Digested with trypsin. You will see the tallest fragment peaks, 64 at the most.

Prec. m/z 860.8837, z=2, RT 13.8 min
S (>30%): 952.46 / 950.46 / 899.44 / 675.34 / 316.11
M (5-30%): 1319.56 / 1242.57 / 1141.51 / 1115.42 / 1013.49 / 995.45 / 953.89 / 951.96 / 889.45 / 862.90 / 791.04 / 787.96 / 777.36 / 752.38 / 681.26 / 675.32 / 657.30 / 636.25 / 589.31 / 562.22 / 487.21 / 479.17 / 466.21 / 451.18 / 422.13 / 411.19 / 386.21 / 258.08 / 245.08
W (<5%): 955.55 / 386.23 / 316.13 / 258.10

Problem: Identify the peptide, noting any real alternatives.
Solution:
1. ADEYTQNFYWDLR (confidence 99%)

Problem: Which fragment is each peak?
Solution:
- y6, 899.44
- b3, 316.11
- y7, 1013.49
- y3-NH3, 386.21
- b4, 479.17
- y5, 752.38
- a4, 451.18
- b5-H2O, 562.22
- y4, 589.31
- y9, 1242.57
- y7-H2O, 995.45
- b9-NH3, 1115.42

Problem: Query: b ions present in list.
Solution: b3 and b4.

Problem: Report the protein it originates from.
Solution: Cholesterol side-chain cleavage enzyme, mitochondrial (Cyp11a1, Q9QZ82), residues 274 to 286.

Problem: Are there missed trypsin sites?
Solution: Zero.

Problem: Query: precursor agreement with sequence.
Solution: The mass error is 0.0 ppm, as the calculated m/z is 860.8837.